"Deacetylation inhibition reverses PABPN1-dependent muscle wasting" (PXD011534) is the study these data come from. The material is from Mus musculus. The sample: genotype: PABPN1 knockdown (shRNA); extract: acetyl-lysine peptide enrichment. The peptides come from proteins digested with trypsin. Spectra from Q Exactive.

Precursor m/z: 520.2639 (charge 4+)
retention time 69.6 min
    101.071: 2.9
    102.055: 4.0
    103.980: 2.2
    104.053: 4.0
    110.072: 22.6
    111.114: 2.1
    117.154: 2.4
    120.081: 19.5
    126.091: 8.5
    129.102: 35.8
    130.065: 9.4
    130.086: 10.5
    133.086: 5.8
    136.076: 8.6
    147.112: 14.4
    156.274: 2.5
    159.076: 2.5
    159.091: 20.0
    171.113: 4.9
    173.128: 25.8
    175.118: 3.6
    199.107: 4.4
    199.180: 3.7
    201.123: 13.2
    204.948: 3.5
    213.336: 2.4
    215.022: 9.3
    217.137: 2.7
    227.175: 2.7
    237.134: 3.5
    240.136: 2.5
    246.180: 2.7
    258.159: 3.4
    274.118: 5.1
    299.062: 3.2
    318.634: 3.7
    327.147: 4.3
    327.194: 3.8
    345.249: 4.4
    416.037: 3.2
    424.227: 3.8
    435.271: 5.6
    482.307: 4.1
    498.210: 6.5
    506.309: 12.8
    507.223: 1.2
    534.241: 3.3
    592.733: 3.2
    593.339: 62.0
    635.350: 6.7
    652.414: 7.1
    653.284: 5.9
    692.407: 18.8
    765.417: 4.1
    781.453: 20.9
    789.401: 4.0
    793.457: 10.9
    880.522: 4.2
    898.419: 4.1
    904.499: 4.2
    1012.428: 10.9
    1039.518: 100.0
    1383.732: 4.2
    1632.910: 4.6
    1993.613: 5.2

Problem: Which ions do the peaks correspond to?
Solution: 147.112 [y1], 246.180 [y2], 345.249 [y3], 173.128 [y3^2], 482.307 [y4], 652.414 [y5], 781.453 [y6], 880.522 [y7], 653.284 [b5], 327.147 [b5^2], 1012.428 [b8], 129.102 [y1-H2O], 130.086 [y1-NH3], 240.136 [b2-H2O], 318.634 [b5-NH3^2], 1039.518 [prec^2], 102.055 [Imm-E], 104.053 [Imm-M], 110.072 [Imm-H], 126.091 [Imm-K(ac)-NH3], 159.091 [Imm-W]

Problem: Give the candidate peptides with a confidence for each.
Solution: KEEEHMIDWVEK[Acetyl]HVVK [99%]
Looks chimeric with: KKGSSFQTVSALFR (3+), giving 175.118 [y1], 435.271 [y3], 506.309 [y4], 593.339 [y5], 635.350 [b6], 692.407 [y6], 793.457 [y7]